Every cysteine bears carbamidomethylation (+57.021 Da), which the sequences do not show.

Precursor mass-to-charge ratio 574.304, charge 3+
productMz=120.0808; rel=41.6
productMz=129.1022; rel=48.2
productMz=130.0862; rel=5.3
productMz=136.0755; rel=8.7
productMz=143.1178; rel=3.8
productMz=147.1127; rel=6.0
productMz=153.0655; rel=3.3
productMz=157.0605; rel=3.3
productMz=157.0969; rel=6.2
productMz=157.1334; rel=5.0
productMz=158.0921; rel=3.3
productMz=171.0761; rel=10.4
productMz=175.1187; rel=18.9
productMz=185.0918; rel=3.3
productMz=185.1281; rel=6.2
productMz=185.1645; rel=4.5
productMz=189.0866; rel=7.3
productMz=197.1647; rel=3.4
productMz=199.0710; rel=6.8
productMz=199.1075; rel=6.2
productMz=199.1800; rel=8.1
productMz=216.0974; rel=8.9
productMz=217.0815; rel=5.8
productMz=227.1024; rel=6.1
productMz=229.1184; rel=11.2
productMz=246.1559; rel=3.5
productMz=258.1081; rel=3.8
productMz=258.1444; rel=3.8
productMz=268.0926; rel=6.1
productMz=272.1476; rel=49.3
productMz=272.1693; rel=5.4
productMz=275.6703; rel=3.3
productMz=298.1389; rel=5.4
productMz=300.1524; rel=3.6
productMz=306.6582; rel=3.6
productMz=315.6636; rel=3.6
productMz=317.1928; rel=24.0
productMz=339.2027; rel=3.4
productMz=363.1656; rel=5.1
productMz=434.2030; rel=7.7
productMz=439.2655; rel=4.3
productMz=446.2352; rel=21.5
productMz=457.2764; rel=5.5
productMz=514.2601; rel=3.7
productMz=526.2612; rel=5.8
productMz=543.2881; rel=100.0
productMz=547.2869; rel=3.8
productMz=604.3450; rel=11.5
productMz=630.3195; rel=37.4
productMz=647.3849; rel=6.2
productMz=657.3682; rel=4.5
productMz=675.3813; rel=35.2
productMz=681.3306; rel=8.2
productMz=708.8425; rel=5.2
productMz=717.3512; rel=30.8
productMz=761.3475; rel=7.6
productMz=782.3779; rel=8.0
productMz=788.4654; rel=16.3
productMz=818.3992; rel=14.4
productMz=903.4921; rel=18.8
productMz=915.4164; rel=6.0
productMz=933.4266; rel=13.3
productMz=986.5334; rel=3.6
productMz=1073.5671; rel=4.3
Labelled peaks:
175.1187,y1
246.1559,y2
317.1928,y3
446.2352,y4
543.2881,y5
272.1476,y5^2
630.3195,y6
315.6636,y6^2
717.3512,y7
818.3992,y8
933.4266,y9
457.2764,b4
604.3450,b5
675.3813,b6
788.4654,b7
903.4921,b8
158.0921,y1-NH3
526.2612,y5-NH3
306.6582,y6-H2O^2
915.4164,y9-H2O
339.2027,b3-NH3
439.2655,b4-H2O
657.3682,b6-H2O
986.5334,b9-H2O
1073.5671,b10-H2O
647.3849,a6
157.0969,internal-SP-CO
157.1334,internal-AL-CO
171.0761,internal-TS-H2O
185.0918,internal-SP
185.1281,internal-AL
189.0866,internal-TS
199.0710,internal-DT-H2O
199.1075,internal-PE-CO
216.0974,internal-NT
217.0815,internal-DT
227.1024,internal-PE
229.1184,internal-LD
298.1389,internal-PEA
300.1524,internal-ALD
363.1656,internal-NTF
434.2030,internal-NTFA
120.0808,F immonium
Putative peptide: KINTFALDTSSPEAAR (confident, 99%)
Molecular formula: C74H121N21O26
Calculated mass: 1719.8792 Da
Explained intensity: 80%
Bonds covered: 12 of 15
Observed mass: 1719.890 Da
Residues the ladder does not order: K1-T4

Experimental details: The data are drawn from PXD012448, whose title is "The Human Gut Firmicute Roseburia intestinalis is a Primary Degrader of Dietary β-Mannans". Biological source: Roseburia intestinalis L1-82. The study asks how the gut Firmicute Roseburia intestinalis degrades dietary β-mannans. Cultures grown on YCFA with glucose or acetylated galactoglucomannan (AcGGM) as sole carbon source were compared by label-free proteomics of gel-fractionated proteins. Experimental condition: strain: L1-82; genome: PRJNA30005; medium: YCFA with 0.5% glucose; time: mid-exponential phase. Cleavage enzyme: trypsin. Recorded with HCD fragmentation (instrument: Q Exactive).